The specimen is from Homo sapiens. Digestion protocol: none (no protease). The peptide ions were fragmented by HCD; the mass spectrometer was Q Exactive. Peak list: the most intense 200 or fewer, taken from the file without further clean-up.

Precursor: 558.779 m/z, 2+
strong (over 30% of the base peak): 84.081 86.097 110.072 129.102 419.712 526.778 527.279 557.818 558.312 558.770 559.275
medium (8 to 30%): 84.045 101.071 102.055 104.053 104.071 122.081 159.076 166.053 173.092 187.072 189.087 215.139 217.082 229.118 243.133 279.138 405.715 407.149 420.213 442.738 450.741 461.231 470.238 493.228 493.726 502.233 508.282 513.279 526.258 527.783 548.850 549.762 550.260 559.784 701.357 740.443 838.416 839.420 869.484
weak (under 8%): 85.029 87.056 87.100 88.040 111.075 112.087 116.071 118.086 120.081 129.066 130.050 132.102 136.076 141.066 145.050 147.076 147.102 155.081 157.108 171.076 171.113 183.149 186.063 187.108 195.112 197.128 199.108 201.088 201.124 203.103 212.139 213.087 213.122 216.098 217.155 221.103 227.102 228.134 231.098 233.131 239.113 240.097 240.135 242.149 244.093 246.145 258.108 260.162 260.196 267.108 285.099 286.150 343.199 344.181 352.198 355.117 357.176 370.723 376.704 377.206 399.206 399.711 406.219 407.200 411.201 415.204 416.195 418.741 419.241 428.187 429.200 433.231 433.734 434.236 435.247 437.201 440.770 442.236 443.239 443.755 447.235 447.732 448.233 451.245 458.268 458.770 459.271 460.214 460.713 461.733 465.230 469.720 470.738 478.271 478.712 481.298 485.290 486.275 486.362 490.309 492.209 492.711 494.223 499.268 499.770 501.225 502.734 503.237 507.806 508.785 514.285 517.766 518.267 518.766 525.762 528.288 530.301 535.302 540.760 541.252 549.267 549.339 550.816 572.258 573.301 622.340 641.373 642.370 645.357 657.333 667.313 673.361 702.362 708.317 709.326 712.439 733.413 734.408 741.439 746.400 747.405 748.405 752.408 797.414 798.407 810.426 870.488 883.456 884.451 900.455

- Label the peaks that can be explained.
  84.045 → immonium E-H2O
86.097 → immonium L/I
87.100 → immonium L/I 13C
101.071 → immonium Q
102.055 → immonium E
104.053 → immonium M
110.072 → immonium H
111.075 → immonium H 13C
112.087 → immonium R-NH3
132.102 → y1
189.087 → a2
215.139 → y2-CH4SO
217.082 → b2
279.138 → y2
352.198 → y3-CH4SO
411.201 → b7-NH3^2+
416.195 → y3
418.741 → y7-CH4SO^2+
419.241 → y7-CH4SO^2+ 13C
419.712 → b7^2+
420.213 → b7^2+ 13C
450.741 → y7^2+
451.245 → y7^2+ 13C
460.214 → b4
493.228 → b8^2+
493.726 → b8^2+ 13C
526.778 → prec-CH4SO^2+
527.279 → prec-CH4SO^2+ 13C
527.783 → prec-CH4SO^2+ 13C2
528.288 → prec-CH4SO^2+ 13C3
573.301 → b5
657.333 → y5
673.361 → a6
701.357 → b6
702.362 → b6 13C
810.426 → a7
838.416 → b7
839.420 → b7 13C
883.456 → y7-NH3

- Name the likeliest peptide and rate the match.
  SESRIQHM[Oxidation]L
Certainty: 0.99

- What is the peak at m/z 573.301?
  m/z 573.301 is due to b5, that is, the first 5 residues (SESRI), charge 1+.

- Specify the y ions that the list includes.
  y1, y2, y3, y5 and y7.